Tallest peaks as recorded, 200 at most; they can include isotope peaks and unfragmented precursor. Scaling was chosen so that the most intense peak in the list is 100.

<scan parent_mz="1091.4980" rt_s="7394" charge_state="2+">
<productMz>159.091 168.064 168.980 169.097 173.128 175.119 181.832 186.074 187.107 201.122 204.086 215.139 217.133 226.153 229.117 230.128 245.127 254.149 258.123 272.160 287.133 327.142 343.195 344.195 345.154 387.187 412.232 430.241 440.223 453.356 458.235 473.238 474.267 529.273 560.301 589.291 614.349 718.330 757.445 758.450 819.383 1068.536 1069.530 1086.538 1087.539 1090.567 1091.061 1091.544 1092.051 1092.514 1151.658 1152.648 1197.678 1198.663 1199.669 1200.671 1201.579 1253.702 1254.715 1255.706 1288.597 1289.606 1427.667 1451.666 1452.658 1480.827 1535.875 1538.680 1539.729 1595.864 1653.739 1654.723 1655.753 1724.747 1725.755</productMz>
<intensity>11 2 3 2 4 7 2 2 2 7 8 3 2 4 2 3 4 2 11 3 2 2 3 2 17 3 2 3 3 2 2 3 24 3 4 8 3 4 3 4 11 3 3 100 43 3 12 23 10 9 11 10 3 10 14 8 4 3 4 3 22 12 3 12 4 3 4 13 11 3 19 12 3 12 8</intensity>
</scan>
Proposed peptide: WASLADSYSDPGLTEDGLER (prob. 99%)
Modified residues: none
Theoretical neutral mass: 2180.9862 Da
Error: -2.2 ppm
Bond coverage: 14 of 19
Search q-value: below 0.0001
Stretches of unproven order: W1-A2, P11-L13, G17-E19
Assigned peaks: {"159.091": "immonium W", "173.128": "SL-CO internal", "175.119": "y1", "201.122": "SL internal", "215.139": "LT internal", "230.128": "a2", "254.149": "ASL-H2O internal", "258.123": "b2", "272.160": "ASL internal", "287.133": "y2-NH3", "327.142": "b3-H2O", "343.195": "ASLA internal", "345.154": "b3", "387.187": "SLAD internal", "430.241": "a4", "440.223": "b4-H2O", "458.235": "b4", "474.267": "y4", "529.273": "b5", "589.291": "y5", "718.330": "y6", "819.383": "y7", "1068.536": "y10-H2O", "1069.530": "y10-NH3", "1086.538": "y10", "1087.539": "y10 13C", "1201.579": "y11", "1288.597": "y12", "1289.606": "y12 13C", "1451.666": "y13", "1452.658": "y13 13C", "1538.680": "y14", "1653.739": "y15", "1724.747": "y16", "1725.755": "y16 13C"}

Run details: Species listed for the study: Macaca mulatta and Rattus norvegicus. Sample details: material: dorsolateral prefrontal cortex; time: 15.5 years of age; age group: young; extract: heat-stable fraction, total lysate (unenriched). Enzymatic digestion was performed using trypsin. Instrument of acquisition: Q Exactive.